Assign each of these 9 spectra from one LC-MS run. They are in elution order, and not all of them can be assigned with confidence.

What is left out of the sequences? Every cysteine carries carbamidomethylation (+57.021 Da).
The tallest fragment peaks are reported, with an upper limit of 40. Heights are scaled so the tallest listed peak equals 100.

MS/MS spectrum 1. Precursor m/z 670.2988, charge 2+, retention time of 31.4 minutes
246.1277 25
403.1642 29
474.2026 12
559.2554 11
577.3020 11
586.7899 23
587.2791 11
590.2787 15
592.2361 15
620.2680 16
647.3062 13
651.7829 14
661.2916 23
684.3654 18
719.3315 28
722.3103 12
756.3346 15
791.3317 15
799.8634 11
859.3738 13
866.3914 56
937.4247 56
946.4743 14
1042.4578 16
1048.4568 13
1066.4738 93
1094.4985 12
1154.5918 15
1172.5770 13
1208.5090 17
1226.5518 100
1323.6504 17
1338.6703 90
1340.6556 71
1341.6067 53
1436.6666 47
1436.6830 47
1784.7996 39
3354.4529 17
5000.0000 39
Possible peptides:
1) CIEAFEDEQAK - 0.99
Modifications: only the fixed ones
Bond coverage: 5 of 10
What each peak is:
246.1277 → a2
403.1642 → b3
474.2026 → b4
590.2787 → y5
661.2916 → p-H2O++
719.3315 → y6
866.3914 → y7
937.4247 → y8
1048.4568 → y9-H2O
1066.4738 → y9

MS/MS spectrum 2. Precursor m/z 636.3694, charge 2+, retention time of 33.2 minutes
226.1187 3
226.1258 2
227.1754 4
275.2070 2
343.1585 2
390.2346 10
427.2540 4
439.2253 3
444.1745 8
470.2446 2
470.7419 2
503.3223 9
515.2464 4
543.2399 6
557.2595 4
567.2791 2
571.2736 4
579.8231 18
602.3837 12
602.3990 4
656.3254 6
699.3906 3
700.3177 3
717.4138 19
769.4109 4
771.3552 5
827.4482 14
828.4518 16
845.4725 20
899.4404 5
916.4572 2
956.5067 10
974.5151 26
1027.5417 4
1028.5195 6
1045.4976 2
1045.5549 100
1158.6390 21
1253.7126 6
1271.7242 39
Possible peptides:
1) LLAEQDVLDKK - 0.99
Modifications: none
Bond coverage: 9 of 10
What each peak is:
227.1754 → b2
275.2070 → y2
343.1585 → int(QDV)
390.2346 → y3
427.2540 → b4
444.1745 → int(AEQD)
503.3223 → y4
579.8231 → y10++
602.3837 → y5
717.4138 → y6
769.4109 → b7
828.4518 → y7-NH3
845.4725 → y7
956.5067 → y8-H2O
974.5151 → y8
1027.5417 → y9-H2O
1028.5195 → y9-NH3
1045.5549 → y9
1158.6390 → y10
1271.7242 → p

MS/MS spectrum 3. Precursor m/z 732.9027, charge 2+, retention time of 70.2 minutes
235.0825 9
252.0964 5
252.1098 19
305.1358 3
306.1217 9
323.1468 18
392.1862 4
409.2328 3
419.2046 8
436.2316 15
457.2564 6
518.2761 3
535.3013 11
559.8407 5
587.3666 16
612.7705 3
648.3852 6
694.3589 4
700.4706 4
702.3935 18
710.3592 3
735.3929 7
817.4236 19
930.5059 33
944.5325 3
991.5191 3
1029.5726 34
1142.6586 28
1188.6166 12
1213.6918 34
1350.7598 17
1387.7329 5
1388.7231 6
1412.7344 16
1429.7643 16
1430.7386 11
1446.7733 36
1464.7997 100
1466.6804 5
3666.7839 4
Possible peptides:
1) NHALVIDDLWIR - 0.70
What each peak is:
235.0825 → b2-NH3
252.1098 → b2
305.1358 → b3-H2O
306.1217 → b3-NH3
323.1468 → b3
419.2046 → b4-NH3
436.2316 → b4
457.2564 → y3-NH3
518.2761 → b5-NH3
535.3013 → b5
587.3666 → y4
648.3852 → b6
702.3935 → y5
817.4236 → y6
930.5059 → y7
991.5191 → b9
1029.5726 → y8
1142.6586 → y9
1213.6918 → y10
1350.7598 → y11
1464.7997 → p

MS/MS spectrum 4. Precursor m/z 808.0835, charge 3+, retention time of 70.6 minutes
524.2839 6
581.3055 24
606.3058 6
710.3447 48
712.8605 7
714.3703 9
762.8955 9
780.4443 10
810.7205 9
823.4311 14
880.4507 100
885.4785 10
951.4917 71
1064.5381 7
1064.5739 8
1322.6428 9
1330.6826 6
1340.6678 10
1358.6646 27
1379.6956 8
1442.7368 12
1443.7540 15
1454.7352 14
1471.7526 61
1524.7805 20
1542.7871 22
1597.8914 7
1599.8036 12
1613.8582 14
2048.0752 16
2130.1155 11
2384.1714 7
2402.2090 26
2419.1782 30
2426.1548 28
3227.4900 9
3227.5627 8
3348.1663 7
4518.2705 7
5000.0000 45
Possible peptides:
1) LFHVSTLSSAGSGNLAGIEGFTTR - 0.90
Modifications: none
Bond coverage: 9 of 23
What each peak is:
524.2839 → y4
581.3055 → y5
710.3447 → y6
762.8955 → b16-H2O++
780.4443 → b7-H2O
823.4311 → y7
880.4507 → y8
885.4785 → b8
951.4917 → y9
1064.5739 → y10
1330.6826 → a14
1340.6678 → b14-H2O
1358.6646 → b14
1379.6956 → y14
1443.7540 → a15
1454.7352 → b15-NH3
1471.7526 → b15
1524.7805 → b16-H2O
1542.7871 → b16
1599.8036 → b17

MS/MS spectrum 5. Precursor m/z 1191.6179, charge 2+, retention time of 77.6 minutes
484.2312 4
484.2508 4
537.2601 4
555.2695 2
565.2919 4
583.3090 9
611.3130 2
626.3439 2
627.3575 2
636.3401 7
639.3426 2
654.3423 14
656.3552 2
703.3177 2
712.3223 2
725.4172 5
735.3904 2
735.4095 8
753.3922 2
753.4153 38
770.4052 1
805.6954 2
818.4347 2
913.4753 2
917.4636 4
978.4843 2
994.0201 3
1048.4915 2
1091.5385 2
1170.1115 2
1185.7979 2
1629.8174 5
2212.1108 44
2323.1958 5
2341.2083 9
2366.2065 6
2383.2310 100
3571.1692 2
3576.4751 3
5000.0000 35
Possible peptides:
1) AVPEGTVVPTGNVLMTIENTDPK - 0.90
Modifications: none
Bond coverage: 7 of 22
What each peak is:
537.2601 → b6-H2O
555.2695 → b6
583.3090 → int(PEGTVV)
626.3439 → a7
636.3401 → b7-H2O
654.3423 → b7
703.3177 → y6
725.4172 → a8
735.4095 → b8-H2O
753.4153 → b8
917.4636 → y8
1048.4915 → y9
1629.8174 → y15
2212.1108 → y21

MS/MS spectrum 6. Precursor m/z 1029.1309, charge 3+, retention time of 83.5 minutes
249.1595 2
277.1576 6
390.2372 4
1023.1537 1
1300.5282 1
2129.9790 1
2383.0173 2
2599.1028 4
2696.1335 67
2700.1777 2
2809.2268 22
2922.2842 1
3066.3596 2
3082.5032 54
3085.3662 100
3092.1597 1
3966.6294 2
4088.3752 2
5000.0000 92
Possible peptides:
1) YLLPSEDENMDISELEDEIKDSDTER - 0.60
What each peak is:
249.1595 → a2
277.1576 → b2
390.2372 → b3
2383.0173 → y20
2599.1028 → y22
2696.1335 → y23
2809.2268 → y24
2922.2842 → y25
3085.3662 → p

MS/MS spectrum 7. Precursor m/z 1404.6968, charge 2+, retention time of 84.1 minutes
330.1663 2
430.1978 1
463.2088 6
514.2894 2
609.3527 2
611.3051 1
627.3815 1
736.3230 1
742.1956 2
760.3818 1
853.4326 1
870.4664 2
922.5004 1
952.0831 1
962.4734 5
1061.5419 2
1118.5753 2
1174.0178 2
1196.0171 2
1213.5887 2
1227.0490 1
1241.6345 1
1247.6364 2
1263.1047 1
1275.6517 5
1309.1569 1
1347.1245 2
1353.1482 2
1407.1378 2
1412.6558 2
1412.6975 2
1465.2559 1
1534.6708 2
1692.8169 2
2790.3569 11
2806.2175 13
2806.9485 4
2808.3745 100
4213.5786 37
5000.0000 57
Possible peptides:
1) LTDLAINEYQLATDEGVGTDLIQCR - 0.90
Modifications: only the fixed ones
Bond coverage: 7 of 24
What each peak is:
330.1663 → b3
463.2088 → y3
514.2894 → b5
853.4326 → b8-NH3
870.4664 → b8
962.4734 → y8
1061.5419 → y9
1118.5753 → y10
2808.3745 → p

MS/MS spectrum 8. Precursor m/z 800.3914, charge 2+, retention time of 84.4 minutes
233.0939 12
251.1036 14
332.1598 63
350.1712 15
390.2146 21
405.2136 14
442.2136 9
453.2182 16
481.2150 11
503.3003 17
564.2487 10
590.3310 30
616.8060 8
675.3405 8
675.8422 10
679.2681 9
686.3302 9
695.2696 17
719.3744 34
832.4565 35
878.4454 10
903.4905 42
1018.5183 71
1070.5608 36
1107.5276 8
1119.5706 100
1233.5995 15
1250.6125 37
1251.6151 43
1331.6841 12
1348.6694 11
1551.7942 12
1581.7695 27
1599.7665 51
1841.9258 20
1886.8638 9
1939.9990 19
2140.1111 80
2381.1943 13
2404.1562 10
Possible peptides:
1) YSVMTDALESLGWK - 0.99
Modifications: none
Bond coverage: 10 of 13
What each peak is:
233.0939 → b2-H2O
251.1036 → b2
332.1598 → b3-H2O
350.1712 → b3
390.2146 → y3
453.2182 → a4
481.2150 → b4
503.3003 → y4
564.2487 → b5-H2O
590.3310 → y5
616.8060 → y11-H2O++
675.3405 → y12++
675.8422 → y12++ M+1
719.3744 → y6
832.4565 → y7
903.4905 → y8
1018.5183 → y9
1119.5706 → y10
1233.5995 → y11-NH3
1250.6125 → y11
1251.6151 → y11 M+1
1331.6841 → y12-H2O
1599.7665 → p

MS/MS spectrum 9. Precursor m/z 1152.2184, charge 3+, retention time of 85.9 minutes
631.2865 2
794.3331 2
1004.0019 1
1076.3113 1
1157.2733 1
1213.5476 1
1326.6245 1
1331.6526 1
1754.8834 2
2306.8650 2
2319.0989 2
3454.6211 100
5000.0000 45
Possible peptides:
1) LCEYDLIDLQNAHDGDHGFVLVYQDYLTK - 0.60
What each peak is:
794.3331 → b6
1004.0019 → y17++
1213.5476 → b21++
1754.8834 → y15
3454.6211 → p

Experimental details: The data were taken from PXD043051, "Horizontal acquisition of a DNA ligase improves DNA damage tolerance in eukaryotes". Sample source (organism): Adineta vaga. Sample details: material: whole animal soluble protein extract. Protease used: trypsin. Analysis was carried out on timsTOF Pro.